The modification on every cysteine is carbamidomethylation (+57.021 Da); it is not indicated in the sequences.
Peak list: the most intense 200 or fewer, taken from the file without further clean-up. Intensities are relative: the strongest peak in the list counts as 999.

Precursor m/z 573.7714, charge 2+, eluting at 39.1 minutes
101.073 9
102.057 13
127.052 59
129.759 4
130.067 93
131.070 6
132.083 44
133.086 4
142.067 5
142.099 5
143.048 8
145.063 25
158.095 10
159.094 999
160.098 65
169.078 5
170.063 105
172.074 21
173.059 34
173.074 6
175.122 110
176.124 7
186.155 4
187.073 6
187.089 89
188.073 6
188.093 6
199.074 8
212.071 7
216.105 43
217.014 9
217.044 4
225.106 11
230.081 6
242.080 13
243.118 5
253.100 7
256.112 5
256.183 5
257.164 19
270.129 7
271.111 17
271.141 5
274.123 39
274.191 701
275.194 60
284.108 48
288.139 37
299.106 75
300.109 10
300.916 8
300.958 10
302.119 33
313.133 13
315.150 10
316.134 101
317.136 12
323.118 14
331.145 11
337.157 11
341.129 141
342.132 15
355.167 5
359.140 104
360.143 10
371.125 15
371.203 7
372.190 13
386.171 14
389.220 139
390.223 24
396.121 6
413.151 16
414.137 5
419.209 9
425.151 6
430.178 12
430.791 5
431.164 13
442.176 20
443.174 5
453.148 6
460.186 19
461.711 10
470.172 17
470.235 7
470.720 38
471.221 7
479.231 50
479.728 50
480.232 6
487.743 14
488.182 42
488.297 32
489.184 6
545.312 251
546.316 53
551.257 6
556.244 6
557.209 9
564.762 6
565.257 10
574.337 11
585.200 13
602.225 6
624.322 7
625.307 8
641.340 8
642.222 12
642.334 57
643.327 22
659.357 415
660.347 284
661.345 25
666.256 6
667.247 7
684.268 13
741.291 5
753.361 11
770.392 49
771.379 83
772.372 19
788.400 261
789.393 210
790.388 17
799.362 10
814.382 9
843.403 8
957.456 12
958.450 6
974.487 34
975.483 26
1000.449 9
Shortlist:
#1 GDWENGVDVR (prob. 0.99)
PTMs: none; Formula: C48H71N15O18; Monoisotopic mass: 1145.5102 Da; Backbone bonds with an ion: 7 of 9; Order taken from the database: G1-D2, G6-V7
Fragment annotation: 102.057 (imm. E) | 145.063 (a2) | 158.095 (y1-NH3) | 159.094 (imm. W) | 160.098 (imm. W iso1) | 172.074 (internal-NG) | 173.059 (b2) | 175.122 (y1) | 176.124 (y1 iso1) | 257.164 (y2-NH3) | 271.141 (internal-NGV) | 274.123 (internal-DW-CO) | 274.191 (y2) | 275.194 (y2 iso1) | 288.139 (internal-WE-CO) | 302.119 (internal-DW) | 316.134 (internal-WE) | 317.136 (internal-WE iso1) | 331.145 (a3) | 341.129 (b3-H2O) | 342.132 (b3-H2O iso1) | 359.140 (b3) | 360.143 (b3 iso1) | 372.190 (y3-NH3) | 386.171 (internal-NGVD) | 389.220 (y3) | 390.223 (y3 iso1) | 413.151 (internal-DWE-H2O) | 430.178 (internal-WEN) | 431.164 (internal-DWE) | 460.186 (a4) | 470.172 (b4-H2O) | 479.231 (y8-NH3++) | 479.728 (y8-NH3++ iso1) | 480.232 (y8-NH3++ iso2) | 487.743 (y8++) | 488.182 (b4) | 489.184 (b4 iso1) | 545.312 (y5) | 546.316 (y5 iso1) | 564.762 (prec-H2O++) | 565.257 (prec-NH3++) | 585.200 (b5-NH3) | 602.225 (b5) | 641.340 (y6-H2O) | 642.222 (b6-NH3) | 642.334 (y6-NH3) | 659.357 (y6) | 741.291 (b7-NH3) | 770.392 (y7-H2O) | 771.379 (y7-NH3) | 788.400 (y7) | 957.456 (y8-NH3) | 974.487 (y8) | 975.483 (y8 iso1)

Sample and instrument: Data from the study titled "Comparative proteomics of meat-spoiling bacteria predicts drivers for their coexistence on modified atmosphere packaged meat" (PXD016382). The sample: material: bacterial cells; medium: meat simulation medium; time: exponential growth phase. Cleavage enzyme: trypsin. The fragmentation method was HCD, and the measurements were made on Q Exactive HF-X.